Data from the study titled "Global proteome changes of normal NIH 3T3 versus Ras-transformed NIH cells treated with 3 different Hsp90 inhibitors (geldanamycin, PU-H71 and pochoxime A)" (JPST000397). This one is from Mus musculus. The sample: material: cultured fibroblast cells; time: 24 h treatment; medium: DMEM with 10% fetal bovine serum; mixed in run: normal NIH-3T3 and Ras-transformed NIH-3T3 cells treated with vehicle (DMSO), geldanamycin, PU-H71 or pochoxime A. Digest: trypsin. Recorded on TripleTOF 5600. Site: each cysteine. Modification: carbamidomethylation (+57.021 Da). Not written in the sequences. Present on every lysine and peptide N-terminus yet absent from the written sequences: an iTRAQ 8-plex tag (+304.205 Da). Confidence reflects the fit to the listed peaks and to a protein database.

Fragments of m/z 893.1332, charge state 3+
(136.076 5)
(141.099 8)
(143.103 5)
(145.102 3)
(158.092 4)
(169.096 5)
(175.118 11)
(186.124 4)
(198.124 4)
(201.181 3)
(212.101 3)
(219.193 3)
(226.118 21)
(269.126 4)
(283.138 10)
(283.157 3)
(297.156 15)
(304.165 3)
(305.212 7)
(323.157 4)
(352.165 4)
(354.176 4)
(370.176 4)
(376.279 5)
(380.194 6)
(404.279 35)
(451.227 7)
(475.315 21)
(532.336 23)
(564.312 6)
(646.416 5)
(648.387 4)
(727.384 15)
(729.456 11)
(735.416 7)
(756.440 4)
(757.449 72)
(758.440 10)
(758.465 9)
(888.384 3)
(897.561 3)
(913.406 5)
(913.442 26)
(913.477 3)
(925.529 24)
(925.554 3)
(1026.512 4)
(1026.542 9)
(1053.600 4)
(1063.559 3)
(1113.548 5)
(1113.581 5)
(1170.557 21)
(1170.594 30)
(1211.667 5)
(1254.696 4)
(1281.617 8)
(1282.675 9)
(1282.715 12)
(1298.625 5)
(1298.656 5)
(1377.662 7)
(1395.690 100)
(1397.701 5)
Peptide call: VAGPQPAQTGAPQGSLGEYLFER
Reliability: high
Mods: only the fixed ones | Formula: C112[13C]7H185N32[15N]O37 | Precursor error: -1.4 ppm | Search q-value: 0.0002
Peak labels: 175.118 y1 +R; 304.165 y2 +E; 451.227 y3 +F; 226.118 y3 2+; 564.312 y4 +L; 727.384 y5 +Y; 913.442 y7 +GE; 1026.512 y8 +L; 1113.548 y9 +S; 1170.594 y10 +G; 1298.625 y11 +Q; 1395.690 y12 +P; 404.279 b1 +V; 475.315 b2 +A; 532.336 b3 +G; 757.449 b5 +PQ; 925.529 b7 +PA; 1053.600 b8 +Q; 1211.667 b10 +TG; 1282.715 b11 +A; 158.092 y1-NH3; 1281.617 y11-NH3; 1377.662 y12-H2O; 376.279 a1; 729.456 a5; 169.096 internal PA; 283.138 internal GPQ; 297.156 internal QPA; 354.176 internal AGPQ; 380.194 internal GPQP; 136.076 immonium Y; 305.212 cleaved tag